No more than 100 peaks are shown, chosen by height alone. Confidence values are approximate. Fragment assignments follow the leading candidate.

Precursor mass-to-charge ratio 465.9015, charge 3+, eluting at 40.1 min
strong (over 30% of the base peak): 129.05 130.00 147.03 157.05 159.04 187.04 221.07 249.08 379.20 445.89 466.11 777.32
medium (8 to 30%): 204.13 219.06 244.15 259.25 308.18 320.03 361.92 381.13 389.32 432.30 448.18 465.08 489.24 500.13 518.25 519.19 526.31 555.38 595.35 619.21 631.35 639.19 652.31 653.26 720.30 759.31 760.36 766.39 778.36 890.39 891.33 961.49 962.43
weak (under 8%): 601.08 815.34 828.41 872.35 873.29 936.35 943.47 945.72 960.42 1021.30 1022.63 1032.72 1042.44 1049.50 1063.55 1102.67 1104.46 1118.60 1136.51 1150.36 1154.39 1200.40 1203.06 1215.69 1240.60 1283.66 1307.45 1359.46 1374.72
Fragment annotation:
129.05 y1-H2O
130.00 y1-NH3
147.03 y1
159.04 a2
187.04 b2
381.13 y3
389.32 y7(2+) or b8(2+)
445.89 y8(2+)
500.13 y4-H2O
518.25 y4
519.19 y4+i
619.21 b6 or y5
720.30 y6
759.31 b8-H2O or y7-H2O
777.32 y7 or b8
872.35 y8-H2O
890.39 y8
891.33 y8+i
943.47 y9-H2O
961.49 y9
962.43 y9+i
Peptide call: DATFALGTTHSFK
Certainty: confident, 99%
Modifications: none
Formula: C63H94N16O20
Calculated mass: 1394.6830 Da
Matched intensity: 51%
Cleavages seen: 7 of 12
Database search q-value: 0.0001
Protein: Leukotriene A-4 hydrolase (lta4h.L, Q6IP81)
Taxon: Xenopus laevis
Precursor neutral mass: 1394.683 Da
Stretches of unproven order: D1-A2, T3-F4, L6-G7, S11-F12

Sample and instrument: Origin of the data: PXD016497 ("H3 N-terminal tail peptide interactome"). The sample analysed here came from Xenopus laevis. Sample details: material: egg extract; extract: biotinylated H3.3 N-terminal tail peptide pull-down, streptavidin beads. Digestion protease: trypsin. Instrument = Orbitrap Fusion; fragmentation = HCD. Fragment tolerance: 0.5 m/z.